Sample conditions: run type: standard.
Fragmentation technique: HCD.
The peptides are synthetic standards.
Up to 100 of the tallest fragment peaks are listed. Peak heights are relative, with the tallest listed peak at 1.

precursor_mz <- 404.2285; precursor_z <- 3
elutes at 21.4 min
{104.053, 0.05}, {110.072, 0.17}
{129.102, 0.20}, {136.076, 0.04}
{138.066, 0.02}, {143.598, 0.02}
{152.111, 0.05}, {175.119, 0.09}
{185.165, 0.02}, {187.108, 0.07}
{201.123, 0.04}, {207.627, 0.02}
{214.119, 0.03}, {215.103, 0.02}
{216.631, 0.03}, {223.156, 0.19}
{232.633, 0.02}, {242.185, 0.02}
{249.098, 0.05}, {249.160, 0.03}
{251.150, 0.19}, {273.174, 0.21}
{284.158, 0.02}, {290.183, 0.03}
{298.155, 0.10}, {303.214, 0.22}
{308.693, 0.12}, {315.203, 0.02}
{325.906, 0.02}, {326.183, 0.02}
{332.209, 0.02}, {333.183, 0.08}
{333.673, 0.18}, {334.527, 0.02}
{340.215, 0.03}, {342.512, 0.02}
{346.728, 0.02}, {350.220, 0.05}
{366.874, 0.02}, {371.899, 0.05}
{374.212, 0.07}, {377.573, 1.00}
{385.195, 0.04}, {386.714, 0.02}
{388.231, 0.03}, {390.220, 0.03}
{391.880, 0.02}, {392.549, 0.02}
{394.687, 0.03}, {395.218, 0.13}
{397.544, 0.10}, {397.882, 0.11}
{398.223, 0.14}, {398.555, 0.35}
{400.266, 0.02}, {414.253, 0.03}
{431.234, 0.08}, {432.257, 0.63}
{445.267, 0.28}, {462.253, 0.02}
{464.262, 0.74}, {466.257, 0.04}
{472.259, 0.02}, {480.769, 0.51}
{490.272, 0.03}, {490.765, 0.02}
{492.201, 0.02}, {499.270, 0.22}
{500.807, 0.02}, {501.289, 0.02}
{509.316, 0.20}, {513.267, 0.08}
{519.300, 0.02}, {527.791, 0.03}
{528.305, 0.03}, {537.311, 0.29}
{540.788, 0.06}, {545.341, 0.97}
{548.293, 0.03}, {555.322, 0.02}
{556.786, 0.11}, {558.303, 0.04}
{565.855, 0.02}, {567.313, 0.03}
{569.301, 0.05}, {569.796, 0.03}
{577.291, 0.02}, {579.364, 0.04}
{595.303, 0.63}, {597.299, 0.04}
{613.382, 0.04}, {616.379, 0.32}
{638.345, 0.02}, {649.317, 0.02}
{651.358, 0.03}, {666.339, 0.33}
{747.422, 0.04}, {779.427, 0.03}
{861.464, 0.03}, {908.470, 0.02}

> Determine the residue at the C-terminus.
Arginine, R.

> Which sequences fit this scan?
HIVNMAIEKR - very high

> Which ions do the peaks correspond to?
104.053,immonium M
110.072,immonium H
143.598,y2-NH3++
152.111,y2++
175.119,y1
207.627,y3-H2O++
214.119,int(VN)
216.631,y3++
223.156,a2
232.633,b4++
251.150,b2
273.174,y4++
298.155,b5++
303.214,y2
308.693,y5++
332.209,b3-H2O
333.673,b6++
350.220,b3
374.212,y6++
390.220,b7++
398.223,parent-H2O+++
398.555,parent-NH3+++
431.234,y7++
432.257,y3
464.262,b4
472.259,y8-NH3++
480.769,y8++
537.311,y9++
545.341,y4
577.291,b5-H2O
595.303,b5
616.379,y5
638.345,a6
649.317,b6-NH3
666.339,b6
747.422,y6
779.427,b7
861.464,y7
908.470,b8

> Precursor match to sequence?
m/z (calc) = 404.2290; error = -1.3 ppm.

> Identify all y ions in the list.
y1, y2, y3, y4, y5, y6, y7, y8 and y9.

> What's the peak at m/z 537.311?
The ion y9++ gives the peak at m/z 537.311; it corresponds to the last 9 residues (IVNMAIEKR), charge 2+.

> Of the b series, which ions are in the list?
b2, b3, b4, b5, b6, b7 and b8.